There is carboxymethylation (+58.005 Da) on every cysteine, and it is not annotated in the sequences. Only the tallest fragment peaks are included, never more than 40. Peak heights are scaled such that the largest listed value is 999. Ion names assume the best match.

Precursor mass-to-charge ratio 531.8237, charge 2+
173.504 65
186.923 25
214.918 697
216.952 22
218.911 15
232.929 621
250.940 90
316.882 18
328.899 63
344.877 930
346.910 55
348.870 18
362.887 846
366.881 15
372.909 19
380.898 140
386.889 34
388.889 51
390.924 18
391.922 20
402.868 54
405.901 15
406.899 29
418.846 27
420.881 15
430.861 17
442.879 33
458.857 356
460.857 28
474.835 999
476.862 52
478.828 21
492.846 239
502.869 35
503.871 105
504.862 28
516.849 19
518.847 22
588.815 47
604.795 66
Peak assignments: nothing assigned
Call: unknown
Neutral mass: 1061.633 Da

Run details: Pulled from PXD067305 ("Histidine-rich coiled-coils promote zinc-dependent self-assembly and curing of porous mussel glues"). Source organism: Mytilus edulis. The digest was prepared with trypsin. Recorded on Orbitrap Fusion.